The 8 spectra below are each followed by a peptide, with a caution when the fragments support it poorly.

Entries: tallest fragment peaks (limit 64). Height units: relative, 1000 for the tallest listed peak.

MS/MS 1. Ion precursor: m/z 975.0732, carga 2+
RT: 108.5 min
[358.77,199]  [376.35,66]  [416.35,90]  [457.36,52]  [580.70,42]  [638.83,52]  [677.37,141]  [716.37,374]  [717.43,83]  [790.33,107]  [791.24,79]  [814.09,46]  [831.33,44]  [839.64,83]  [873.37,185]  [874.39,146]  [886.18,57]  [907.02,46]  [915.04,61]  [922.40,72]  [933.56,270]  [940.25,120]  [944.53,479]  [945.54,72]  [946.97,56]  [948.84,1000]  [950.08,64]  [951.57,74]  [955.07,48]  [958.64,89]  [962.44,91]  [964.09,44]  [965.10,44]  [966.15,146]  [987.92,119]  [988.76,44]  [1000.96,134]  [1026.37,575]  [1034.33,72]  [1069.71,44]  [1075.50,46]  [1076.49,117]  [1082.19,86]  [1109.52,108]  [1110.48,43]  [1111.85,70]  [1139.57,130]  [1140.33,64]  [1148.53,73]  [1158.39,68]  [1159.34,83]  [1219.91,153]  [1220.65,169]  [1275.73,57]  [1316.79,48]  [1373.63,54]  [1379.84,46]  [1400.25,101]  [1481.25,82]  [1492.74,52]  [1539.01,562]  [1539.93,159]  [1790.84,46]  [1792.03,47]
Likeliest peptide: (tmt)-GGIITSDIGDLTLSK(tmt) isolated at M+1
Confidence in the match: 99%
Alternatives: n/a
Molecular formula: C80[13C]8H152N18[15N]2O28
Calculated monoisotopic mass: 1947.1294 Da
Bond coverage: 7 of 14
Observed mass: 1948.132 Da (M+1 peak)
Ions assigned: y1 +K(tmt) (376.35), y4 +TLS (677.37), y5 +L (790.33), y7 +GD (962.44), y8 +I (1075.50), y14^2+ (831.33), b3 +(tmt)-GGI (457.36), b7 (873.37), b10 +IGD (1158.39)

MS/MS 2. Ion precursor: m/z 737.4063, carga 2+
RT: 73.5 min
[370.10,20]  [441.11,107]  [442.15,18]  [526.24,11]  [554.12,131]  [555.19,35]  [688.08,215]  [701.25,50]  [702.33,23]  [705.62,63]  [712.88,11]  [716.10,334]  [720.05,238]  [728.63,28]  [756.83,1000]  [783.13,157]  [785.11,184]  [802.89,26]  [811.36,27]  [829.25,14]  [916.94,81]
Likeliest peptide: (tmt)-NLMNLLAENGR
Confidence in the match: 60%
Alternatives: n/a
Observed mass: 1472.798 Da
Ions assigned: precursor-H2O^2+ (728.63)

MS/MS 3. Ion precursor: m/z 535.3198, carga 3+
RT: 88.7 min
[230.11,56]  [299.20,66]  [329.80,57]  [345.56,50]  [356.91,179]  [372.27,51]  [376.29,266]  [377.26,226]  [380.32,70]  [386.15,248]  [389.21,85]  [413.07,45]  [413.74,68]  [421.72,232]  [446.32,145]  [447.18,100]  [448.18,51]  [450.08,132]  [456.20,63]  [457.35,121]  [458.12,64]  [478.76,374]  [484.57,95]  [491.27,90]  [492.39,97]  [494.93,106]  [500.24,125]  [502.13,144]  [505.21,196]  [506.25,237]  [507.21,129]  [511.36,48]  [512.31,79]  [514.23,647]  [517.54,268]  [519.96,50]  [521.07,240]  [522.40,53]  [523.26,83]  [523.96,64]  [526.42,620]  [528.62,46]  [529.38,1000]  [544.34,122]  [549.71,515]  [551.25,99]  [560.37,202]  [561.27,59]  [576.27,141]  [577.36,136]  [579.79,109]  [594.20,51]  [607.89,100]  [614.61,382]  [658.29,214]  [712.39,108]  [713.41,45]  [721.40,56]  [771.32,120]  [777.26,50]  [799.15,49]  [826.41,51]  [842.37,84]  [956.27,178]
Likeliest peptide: (tmt)-FAISENPLITLR isolated at M+1
Confidence in the match: 99%
Alternatives: n/a
Molecular formula: C71[13C]4H124N17[15N]O20
Calculated monoisotopic mass: 1601.9344 Da
Bond coverage: 7 of 11
Observed mass: 1602.938 Da (M+1 peak)
Ions assigned: y3 +TLR (389.21), y4 +I (502.13), y6 +PL (712.39), y6^2+ (356.91), y7 +N (826.41), y7^2+ (413.74), y8^2+ +E (478.76), b5 (777.26), b6^2+ +N (446.32), b7^2+ +P (494.93), b8^2+ +L (551.25), b9^2+ +I (607.89), b10^2+ +T (658.29), y3-NH3 (372.27), precursor-H2O^3+ (529.38), y6 isotope (713.41)

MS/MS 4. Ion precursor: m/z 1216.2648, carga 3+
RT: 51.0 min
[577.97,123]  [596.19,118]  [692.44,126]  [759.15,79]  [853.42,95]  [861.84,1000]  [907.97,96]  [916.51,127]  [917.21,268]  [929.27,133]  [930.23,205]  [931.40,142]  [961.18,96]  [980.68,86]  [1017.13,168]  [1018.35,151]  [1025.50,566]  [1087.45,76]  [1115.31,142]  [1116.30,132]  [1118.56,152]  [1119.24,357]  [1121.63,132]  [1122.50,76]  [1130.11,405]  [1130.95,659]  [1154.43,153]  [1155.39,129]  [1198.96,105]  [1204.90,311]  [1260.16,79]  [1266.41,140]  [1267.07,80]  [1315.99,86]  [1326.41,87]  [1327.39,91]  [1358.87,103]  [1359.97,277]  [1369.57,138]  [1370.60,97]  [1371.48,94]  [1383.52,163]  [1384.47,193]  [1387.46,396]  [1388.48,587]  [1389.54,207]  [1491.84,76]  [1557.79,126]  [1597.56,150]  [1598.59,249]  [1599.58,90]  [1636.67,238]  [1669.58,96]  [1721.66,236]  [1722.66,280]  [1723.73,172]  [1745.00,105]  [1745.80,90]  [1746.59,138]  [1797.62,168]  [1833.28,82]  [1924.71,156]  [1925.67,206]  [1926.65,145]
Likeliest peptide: (tmt)-QTNNQNWGSQPIAQQPLQGGDHSGN(deam)YGYK(tmt)
Confidence in the match: 20%
Alternatives: (tmt)-QTNNQNWGSQPIAQQPLQGGDHSGNYGYK(tmt) isolated at M+1, probability 15%; (tmt)-QTNNQNWGSQ(deam)PIAQQPLQGGDHSGNYGYK(tmt), probability 15%; (tmt)-QTN(deam)NQNWGSQPIAQQPLQGGDHSGNYGYK(tmt), probability 5%
Observed mass: 3645.773 Da
Ions assigned under the best match: y3 +GYK(tmt) (596.19), y4 +Y (759.15), y10 (1327.39), y11 +G (1384.47), y14 +PLQ (1722.66), y14^2+ (861.84), y19^2+ (1130.95), y22^2+ +GSQ (1266.41), y23^2+ +W (1359.97), b6 (929.27), b7 +W (1115.31), b10 +GSQ (1387.46), b12 +PI (1597.56), b15 +AQQ (1924.71), b23^2+ (1358.87), y19-H2O^2+ (1121.63), b8-H2O (1154.43), b10-H2O (1369.57), a7 (1087.45), y17^2+ or y26^3+ (1025.50), b10-H2O isotope (1370.60), y14 isotope (1723.73), b15 isotope (1925.67)

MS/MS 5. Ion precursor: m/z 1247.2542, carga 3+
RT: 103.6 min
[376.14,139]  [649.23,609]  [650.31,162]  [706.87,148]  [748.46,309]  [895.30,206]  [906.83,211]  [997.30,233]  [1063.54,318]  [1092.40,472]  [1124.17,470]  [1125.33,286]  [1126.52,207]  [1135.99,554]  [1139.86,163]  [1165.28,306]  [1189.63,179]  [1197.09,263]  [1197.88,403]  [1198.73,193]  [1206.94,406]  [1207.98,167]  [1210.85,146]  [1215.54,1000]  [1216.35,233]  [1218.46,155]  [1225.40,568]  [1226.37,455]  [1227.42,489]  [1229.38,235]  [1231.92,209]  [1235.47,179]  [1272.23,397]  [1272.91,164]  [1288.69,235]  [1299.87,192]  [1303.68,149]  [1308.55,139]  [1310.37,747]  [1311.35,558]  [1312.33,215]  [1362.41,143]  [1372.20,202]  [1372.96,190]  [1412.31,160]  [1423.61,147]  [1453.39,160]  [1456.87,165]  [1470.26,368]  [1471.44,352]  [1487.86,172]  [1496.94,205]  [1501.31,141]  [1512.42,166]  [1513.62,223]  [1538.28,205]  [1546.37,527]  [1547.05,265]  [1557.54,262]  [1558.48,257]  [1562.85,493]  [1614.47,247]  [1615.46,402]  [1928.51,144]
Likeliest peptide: (tmt)-VFDAGDYSLLC(cam)SGPSEN(deam)GQTWTGGDFVSADK(tmt)
Confidence in the match: 80%
Alternatives: n/a
Observed mass: 3738.741 Da
Ions assigned: y1 +K(tmt) (376.14), y4 +SAD (649.23), y5 +V (748.46), y6 +F (895.30), y9 +GGD (1124.17), y10 +T (1225.40), y12 +TW (1512.42), y15^2+ +N(deam)GQ (906.83), y18^2+ +PSE (1063.54), y19^2+ +G (1092.40), y20^2+ +S (1135.99), y21^2+ +C(cam) (1215.54), y22^2+ +L (1272.23), y24^2+ +SL (1372.20), y25^2+ +Y (1453.39), b7 (997.30), b10 +SLL (1310.37), b12 +C(cam)S (1557.54), b13 +G (1614.47), b20^2+ (1165.28), b22^2+ +WT (1308.55), b25^2+ +GGD (1423.61), b26^2+ +F (1496.94), b27^2+ +V (1546.37), y4 isotope (650.31), y9 isotope (1125.33), y10 isotope (1226.37), b10 isotope (1311.35), b12 isotope (1558.48)

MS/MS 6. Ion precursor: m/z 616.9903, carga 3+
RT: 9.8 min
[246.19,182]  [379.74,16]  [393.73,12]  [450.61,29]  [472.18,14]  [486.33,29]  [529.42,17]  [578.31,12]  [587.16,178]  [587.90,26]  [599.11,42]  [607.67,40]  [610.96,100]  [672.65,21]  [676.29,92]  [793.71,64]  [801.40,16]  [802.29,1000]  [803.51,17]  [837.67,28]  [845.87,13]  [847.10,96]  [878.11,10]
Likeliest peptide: (tmt)-K(tmt)AQNASDGNSGDAR
Confidence in the match: 99%
Alternatives: n/a
Molecular formula: C68[13C]8H127N23[15N]2O28
Calculated monoisotopic mass: 1847.9491 Da
Bond coverage: 3 of 13
Observed mass: 1847.949 Da
Ions assigned: y2 +AR (246.19), y7 (676.29), b5^2+ (486.33), b12^2+ (802.29), precursor-H2O^3+ (610.96)

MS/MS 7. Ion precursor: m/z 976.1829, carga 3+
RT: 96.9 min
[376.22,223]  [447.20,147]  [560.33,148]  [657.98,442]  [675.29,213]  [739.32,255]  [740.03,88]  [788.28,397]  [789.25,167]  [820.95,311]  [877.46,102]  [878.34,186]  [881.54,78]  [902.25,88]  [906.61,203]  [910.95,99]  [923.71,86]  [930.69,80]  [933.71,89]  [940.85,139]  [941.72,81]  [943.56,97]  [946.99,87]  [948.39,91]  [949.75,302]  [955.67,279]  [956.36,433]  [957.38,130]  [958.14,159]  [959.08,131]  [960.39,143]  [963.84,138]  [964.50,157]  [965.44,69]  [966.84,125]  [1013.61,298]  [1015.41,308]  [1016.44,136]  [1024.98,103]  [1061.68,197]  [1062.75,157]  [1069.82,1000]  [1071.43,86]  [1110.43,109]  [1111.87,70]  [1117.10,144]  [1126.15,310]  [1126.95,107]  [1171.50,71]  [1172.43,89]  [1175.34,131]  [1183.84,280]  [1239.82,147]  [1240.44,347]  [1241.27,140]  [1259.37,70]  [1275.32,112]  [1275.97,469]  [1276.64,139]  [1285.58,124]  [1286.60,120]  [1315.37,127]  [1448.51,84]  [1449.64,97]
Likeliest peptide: (tmt)-NFHGC(cam)IENLYYN(deam)GVNIIDLAK(tmt)
Confidence in the match: 70%
Alternatives: (tmt)-NFHGC(cam)IENLYYNGVNIIDLAK(tmt) isolated at M+1, probability 15%
A deamidated peptide is hard to tell from a heavier isotope of the unmodified one.
Observed mass: 2925.527 Da
Ions assigned under the best match: y1 +K(tmt) (376.22), y2 +A (447.20), y3 +L (560.33), y4 +D (675.29), y5 +I (788.28), y7 +NI (1015.41), y9 +GV (1171.50), y11 +YN(deam) (1449.64), b6 (958.14), b9^2+ +ENL (657.98), b10^2+ +Y (739.32), b11^2+ +Y (820.95), b12^2+ +N(deam) (878.34), b14^2+ +GV (956.36), b15^2+ +N (1013.61), b16^2+ +I (1069.82), b17^2+ +I (1126.15), b18^2+ +D (1183.84), b19^2+ +L (1240.44), b20^2+ +A (1275.97), y5 isotope (789.25), y7 isotope (1016.44)

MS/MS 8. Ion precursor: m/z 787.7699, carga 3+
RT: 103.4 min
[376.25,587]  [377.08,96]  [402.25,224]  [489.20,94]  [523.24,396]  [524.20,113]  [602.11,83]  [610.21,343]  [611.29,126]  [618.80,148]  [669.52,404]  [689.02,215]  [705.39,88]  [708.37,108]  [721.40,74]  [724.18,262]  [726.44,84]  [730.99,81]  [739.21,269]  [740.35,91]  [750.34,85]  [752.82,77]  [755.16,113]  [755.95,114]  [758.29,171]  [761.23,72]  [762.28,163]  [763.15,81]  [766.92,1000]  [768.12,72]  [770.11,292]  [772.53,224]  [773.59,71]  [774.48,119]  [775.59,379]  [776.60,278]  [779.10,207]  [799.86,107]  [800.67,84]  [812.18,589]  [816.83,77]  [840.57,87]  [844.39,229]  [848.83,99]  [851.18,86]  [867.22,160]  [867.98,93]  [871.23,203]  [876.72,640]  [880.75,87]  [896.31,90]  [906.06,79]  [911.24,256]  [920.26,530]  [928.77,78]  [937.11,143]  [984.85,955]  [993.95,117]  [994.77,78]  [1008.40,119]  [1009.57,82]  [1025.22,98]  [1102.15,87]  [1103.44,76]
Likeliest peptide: (tmt)-TAPGPLELDLTGDLESFK(tmt)
Confidence in the match: 90%
Alternatives: n/a
Molecular formula: C101[13C]8H175N21[15N]2O34
Calculated monoisotopic mass: 2360.2881 Da
Bond coverage: 8 of 17
Observed mass: 2360.288 Da
Ions assigned: y1 +K(tmt) (376.25), y2 +F (523.24), y3 +S (610.21), y4 +E (739.21), b2 +(tmt)-TA (402.25), b8 (1008.40), b10^2+ +DL (618.80), b11^2+ +T (669.52), b14^2+ +GDL (812.18), b15^2+ +E (876.72), b16^2+ +S (920.26), y4-H2O (721.40), b12-H2O^2+ (689.02), y1 isotope (377.08), y2 isotope (524.20), y3 isotope (611.29), y4 isotope (740.35), b8 isotope (1009.57)

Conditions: Derived from Mus musculus. The study asks how loss of sacsin, the protein mutated in the inherited cerebellar ataxia ARSACS, causes cellular deficits. Sacsin knockout and wild type human SH-SY5Y cells and mouse primary cortical neurons were profiled by proteome, phosphoproteome, kinome and surfaceome analyses. The single run here is a TMT-multiplexed primary neuron proteome search result that combines both genotypes. Cleavage enzyme: trypsin. Acquired with CID fragmentation. Fragment masses are of low resolution, good to about 0.5 m/z.